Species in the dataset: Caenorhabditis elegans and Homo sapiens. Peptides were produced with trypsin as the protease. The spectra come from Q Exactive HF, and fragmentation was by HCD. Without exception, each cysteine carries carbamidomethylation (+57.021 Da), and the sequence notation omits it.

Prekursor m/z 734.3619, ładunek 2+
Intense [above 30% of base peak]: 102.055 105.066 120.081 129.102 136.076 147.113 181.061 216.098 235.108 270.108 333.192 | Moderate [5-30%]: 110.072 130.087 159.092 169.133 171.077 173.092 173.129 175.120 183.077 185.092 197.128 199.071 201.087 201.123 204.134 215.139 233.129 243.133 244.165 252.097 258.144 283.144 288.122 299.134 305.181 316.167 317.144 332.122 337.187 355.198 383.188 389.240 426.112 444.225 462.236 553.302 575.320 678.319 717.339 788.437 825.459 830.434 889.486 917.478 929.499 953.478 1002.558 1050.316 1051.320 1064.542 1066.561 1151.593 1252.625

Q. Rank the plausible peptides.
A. SQTSFENVLEWK 0.99

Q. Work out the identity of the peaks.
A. 216.098 = b2, 120.081 = imm. F, 147.113 = y1, 333.192 = y2, 102.055 = imm. E, 129.102 = y1-H2O, 199.071 = b2-NH3, 575.320 = y4, 130.087 = y1-NH3, 444.225 = y3-H2O, 1252.625 = y10, 159.092 = imm. W, 462.236 = y3, 317.144 = b3, 1064.542 = y8, 788.437 = y6, 917.478 = y7, 299.134 = b3-H2O, 316.167 = y2-NH3
Likely interfering peptide: EASIIGFNM(+15.99)VLEK [z=2] - 201.087 = b2, 288.122 = b3, 389.240 = y3, 953.478 = y8, 1066.561 = y9